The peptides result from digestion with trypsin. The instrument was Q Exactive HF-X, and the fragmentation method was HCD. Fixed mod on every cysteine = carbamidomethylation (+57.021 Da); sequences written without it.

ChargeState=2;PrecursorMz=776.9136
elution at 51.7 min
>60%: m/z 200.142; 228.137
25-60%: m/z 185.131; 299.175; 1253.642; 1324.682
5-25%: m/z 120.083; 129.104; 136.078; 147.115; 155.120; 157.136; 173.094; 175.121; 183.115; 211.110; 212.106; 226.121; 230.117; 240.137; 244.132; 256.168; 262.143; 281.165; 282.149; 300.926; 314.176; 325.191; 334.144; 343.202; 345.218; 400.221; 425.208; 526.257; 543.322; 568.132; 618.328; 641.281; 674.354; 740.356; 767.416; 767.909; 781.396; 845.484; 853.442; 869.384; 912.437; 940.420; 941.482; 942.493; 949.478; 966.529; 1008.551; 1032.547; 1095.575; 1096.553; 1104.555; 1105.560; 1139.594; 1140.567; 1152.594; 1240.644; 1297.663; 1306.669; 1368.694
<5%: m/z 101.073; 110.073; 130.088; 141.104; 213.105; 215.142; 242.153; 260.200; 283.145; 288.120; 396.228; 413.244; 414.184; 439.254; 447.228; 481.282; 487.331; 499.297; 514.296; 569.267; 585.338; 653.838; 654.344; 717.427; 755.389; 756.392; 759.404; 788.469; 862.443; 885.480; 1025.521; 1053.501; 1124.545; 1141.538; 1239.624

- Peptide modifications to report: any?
  None.

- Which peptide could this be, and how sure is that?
  - IAAGTMYGATENLLK	99%

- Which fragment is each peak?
  y(1)-H2O	129.10
y(1)-NH3	130.09
immonium Y	136.08
y(1)	147.12
a(2)	157.14
b(2)	185.13
b(3)	256.17
y(2)	260.20
b(5)-H2O	396.23
y(4)	487.33
y(6)	717.43
prec-H2O(2+)	767.91
y(7)	788.47
y(8)	845.48
y(9)	1008.55
y(10)	1139.59
y(11)	1240.64
y(12)	1297.66
y(13)	1368.69
Looks chimeric with: NLATGELLVDTYDK (2+, m/z 776.41): b(2) 228.14, y(2) 262.14, b(3) 299.18, b(4) 400.22, y(3) 425.21, y(4) 526.26, y(6) 740.36, y(7) 853.44, y(8) 966.53, y(9) 1095.58, y(10) 1152.59, y(11) 1253.64, y(12) 1324.68